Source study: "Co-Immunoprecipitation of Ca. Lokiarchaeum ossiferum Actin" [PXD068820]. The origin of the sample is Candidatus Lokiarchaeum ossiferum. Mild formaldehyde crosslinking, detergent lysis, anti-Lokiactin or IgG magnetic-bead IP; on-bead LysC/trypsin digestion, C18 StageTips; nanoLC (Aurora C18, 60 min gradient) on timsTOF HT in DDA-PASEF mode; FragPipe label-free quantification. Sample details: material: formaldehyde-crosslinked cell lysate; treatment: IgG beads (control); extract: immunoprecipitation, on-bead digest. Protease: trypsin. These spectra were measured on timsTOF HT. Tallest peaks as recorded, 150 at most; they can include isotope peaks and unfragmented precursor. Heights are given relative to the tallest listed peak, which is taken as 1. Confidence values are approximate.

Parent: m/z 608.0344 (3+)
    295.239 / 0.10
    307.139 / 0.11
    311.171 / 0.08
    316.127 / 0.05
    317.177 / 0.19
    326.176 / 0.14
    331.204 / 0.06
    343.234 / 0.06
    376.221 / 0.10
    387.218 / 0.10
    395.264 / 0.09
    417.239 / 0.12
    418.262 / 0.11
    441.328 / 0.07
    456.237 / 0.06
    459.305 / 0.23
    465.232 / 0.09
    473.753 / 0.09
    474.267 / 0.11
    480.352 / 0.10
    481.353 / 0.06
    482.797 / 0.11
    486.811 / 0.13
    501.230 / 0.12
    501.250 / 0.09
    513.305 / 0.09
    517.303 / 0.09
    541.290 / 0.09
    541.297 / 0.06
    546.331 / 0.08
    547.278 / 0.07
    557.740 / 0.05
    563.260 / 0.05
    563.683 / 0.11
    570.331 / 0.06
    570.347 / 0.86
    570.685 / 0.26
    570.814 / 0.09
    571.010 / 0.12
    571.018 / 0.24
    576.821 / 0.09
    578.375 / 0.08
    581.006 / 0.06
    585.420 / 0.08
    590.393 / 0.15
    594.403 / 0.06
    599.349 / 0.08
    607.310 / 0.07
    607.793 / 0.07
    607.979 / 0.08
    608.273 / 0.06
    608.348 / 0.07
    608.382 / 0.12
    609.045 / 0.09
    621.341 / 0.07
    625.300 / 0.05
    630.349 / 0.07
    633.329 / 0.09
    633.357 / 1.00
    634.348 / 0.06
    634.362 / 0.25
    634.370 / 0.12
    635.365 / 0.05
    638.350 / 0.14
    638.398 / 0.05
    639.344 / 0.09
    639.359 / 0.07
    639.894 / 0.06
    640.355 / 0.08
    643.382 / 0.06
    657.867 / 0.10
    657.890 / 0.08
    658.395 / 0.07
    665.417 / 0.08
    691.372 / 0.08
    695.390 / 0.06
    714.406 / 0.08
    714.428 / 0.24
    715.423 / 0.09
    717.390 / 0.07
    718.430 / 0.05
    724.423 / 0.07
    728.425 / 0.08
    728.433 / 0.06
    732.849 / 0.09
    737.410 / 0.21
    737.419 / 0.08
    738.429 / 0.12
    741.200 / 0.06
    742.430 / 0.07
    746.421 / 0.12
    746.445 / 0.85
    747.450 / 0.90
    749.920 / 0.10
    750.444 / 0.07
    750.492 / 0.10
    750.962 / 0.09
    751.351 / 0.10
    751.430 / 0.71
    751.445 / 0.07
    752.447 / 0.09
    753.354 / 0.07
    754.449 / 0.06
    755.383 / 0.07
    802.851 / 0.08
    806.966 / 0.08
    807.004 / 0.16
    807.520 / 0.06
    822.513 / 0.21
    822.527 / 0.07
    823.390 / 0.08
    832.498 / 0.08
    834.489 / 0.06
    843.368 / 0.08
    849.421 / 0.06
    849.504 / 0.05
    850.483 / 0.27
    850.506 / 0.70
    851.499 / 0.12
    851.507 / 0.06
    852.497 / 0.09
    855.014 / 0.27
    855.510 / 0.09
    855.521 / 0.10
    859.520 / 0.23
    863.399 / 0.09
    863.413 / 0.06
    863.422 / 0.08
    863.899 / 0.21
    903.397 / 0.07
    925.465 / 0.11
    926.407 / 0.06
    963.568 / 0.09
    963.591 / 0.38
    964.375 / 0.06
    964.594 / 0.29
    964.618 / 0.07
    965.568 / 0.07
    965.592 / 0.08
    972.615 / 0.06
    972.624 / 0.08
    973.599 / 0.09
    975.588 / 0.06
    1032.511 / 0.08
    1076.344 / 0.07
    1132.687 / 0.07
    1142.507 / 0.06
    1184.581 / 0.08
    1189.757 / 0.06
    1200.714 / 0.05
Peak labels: y6 633.357, y16 3+ 570.347, y7 746.445, b7 751.430, b8 850.506, b9 963.591, b9 iso1 964.594, y16 2+ 855.014, y16 3+ iso1 570.685, y6 iso1 634.362, y13 2+ 714.428, y16 3+ iso2 571.018, y8 859.520, a8 822.513, y6 2+ 317.177, internal-PLALNE 638.350, y9 2+ 486.811, y16 2+ iso1 855.521, b4 395.264, y16 2+ iso1 855.510, y5 546.331, y12 2+ 657.890, y7-H2O 728.425, b8-H2O 832.498, b9 iso2 965.592, y12 2+ iso1 658.395, internal-PLALNE iso1 639.359, y9 972.615, b11 1189.757, y3 331.204, b8 iso1 851.507, y6 iso2 635.365, y11 1200.714
Sequence: LPLALNEVLIISSKPSK
Match probability: 99%
PTMs: none
Monoisotopic mass: 1821.0975 Da
Bond coverage: 11 of 16
Organism: Candidatus Lokiarchaeum
Observed mass: 1821.081 Da
Residues the ladder does not order: P2-A4, S13-K14, P15-K17